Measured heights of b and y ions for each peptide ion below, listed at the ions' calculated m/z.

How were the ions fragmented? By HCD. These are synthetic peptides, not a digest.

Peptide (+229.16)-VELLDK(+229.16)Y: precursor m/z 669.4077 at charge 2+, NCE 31
329.239 (int. 320) = b1, 384.229 (int. 10) = y4^2, 458.281 (int. 400) = b2, 539.339 (int. 969) = y2
571.365 (int. 280) = b3, 578.871 (int. 330) = b6^2, 654.366 (int. 250) = y3, 684.449 (int. 270) = b4
767.450 (int. 240) = y4, 799.476 (int. 999) = b5, 880.534 (int. 280) = y5, 1009.577 (int. 480) = y6

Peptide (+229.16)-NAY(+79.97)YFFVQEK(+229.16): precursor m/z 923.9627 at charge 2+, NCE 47
344.213 (int. 999) = b1, 376.276 (int. 380) = y1, 415.250 (int. 739) = b2, 505.318 (int. 150) = y2
633.377 (int. 90) = y3, 658.280 (int. 380) = b3, 732.445 (int. 60) = y4, 821.343 (int. 150) = b4
879.514 (int. 20) = y5, 968.412 (int. 90) = b5

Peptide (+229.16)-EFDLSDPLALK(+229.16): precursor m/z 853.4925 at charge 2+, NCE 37
359.213 (int. 280) = b1, 376.276 (int. 420) = y1, 489.360 (int. 260) = y2, 506.281 (int. 90) = b2
560.397 (int. 240) = y3, 621.308 (int. 679) = b3, 673.481 (int. 40) = y4, 734.392 (int. 140) = b4
770.534 (int. 999) = y5, 821.424 (int. 110) = b5, 885.561 (int. 70) = y6, 936.451 (int. 919) = b6
972.593 (int. 80) = y7, 1033.504 (int. 30) = b7, 1085.677 (int. 100) = y8, 1146.588 (int. 90) = b8
1200.704 (int. 40) = y9, 1217.625 (int. 90) = b9, 1330.709 (int. 50) = b10, 1347.772 (int. 40) = y10

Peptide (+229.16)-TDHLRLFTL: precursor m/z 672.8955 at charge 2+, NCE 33
233.150 (int. 100) = y2, 331.218 (int. 130) = b1, 348.698 (int. 20) = b4^2, 426.748 (int. 330) = b5^2
446.245 (int. 999) = b2, 483.290 (int. 100) = b6^2, 556.824 (int. 230) = b7^2, 583.304 (int. 130) = b3
607.348 (int. 290) = b8^2, 649.403 (int. 60) = y5, 696.388 (int. 90) = b4, 762.487 (int. 80) = y6
899.546 (int. 899) = y7, 1014.573 (int. 120) = y8

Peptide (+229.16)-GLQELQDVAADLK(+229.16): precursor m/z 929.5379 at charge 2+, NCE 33
287.192 (int. 110) = b1, 376.276 (int. 330) = y1, 400.276 (int. 200) = b2, 489.360 (int. 999) = y2
528.334 (int. 200) = b3, 604.387 (int. 150) = y3, 657.377 (int. 320) = b4, 675.424 (int. 150) = y4
746.461 (int. 210) = y5, 770.461 (int. 180) = b5, 845.529 (int. 260) = y6, 898.520 (int. 140) = b6
960.556 (int. 120) = y7, 1013.547 (int. 370) = b7, 1088.615 (int. 90) = y8, 1112.615 (int. 120) = b8
1183.652 (int. 90) = b9, 1201.699 (int. 90) = y9, 1254.689 (int. 50) = b10, 1330.742 (int. 50) = y10
1369.716 (int. 210) = b11, 1458.800 (int. 20) = y11, 1482.800 (int. 30) = b12